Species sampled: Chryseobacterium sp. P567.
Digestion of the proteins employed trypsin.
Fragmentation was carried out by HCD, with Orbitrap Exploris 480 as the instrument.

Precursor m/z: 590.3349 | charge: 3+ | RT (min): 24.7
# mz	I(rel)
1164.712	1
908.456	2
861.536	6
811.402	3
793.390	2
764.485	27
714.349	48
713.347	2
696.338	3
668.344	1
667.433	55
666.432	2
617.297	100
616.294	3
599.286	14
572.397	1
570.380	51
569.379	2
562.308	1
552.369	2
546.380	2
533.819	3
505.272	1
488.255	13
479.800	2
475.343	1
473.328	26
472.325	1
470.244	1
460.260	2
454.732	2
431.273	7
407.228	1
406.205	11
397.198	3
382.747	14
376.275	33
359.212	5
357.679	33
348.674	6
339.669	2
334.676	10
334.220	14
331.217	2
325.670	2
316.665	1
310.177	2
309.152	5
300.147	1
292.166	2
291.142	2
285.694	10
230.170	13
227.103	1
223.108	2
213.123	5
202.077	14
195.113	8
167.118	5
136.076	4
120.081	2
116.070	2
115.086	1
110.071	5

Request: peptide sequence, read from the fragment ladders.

The neutral mass calculated from the precursor m/z 590.3349 and charge 3+ is 1767.983 Da.

Take water plus a proton (19.018) as the start and read the y series from the C-terminus:
y1 376.275: +357.257 = K(+229.16)
y2 473.328: +97.053 = P
y3 570.380: +97.052 = P
y4 667.433: +97.053 = P
y5 764.485: +97.052 = P
y6 861.536: +97.051 = P
Between the last y ion and the whole peptide (MH+): 907.45 = an open gap

From the N-terminus, the b series, with one proton (1.007) as its origin:
b1 359.212: +358.205 = E with the terminal +229.16
b2 488.255: +129.043 = E
b3 617.297: +129.042 = E
b4 714.349: +97.052 = P
b5 811.402: +97.053 = P
b6 908.456: +97.054 = P

Calculated mass 1767.981 Da; matched peptide [TMT6plex]-EEEPPPPPPPPK[TMT6plex].

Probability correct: 99%
Peak labels: 617.30 (b3), 667.43 (y4), 570.38 (y3), 714.35 (b4), 376.28 (y1), 764.49 (y5), 473.33 (y2), 599.29 (b3-H2O), 382.75 (y5 2+), 334.22 (y4 2+), 488.26 (b2), 230.17 (cleaved tag), 285.69 (y3 2+), 195.11 (int PP), 431.27 (y6 2+), 861.54 (y6), 359.21 (b1), 167.12 (int PP-CO), 696.34 (b4-H2O), 811.40 (b5), 552.37 (y3-H2O), 479.80 (y7 2+), 460.26 (a2), 908.46 (b6), 331.22 (a1), 793.39 (b5-H2O), 292.17 (int PPP), 470.24 (b2-H2O), 227.10 (int EP)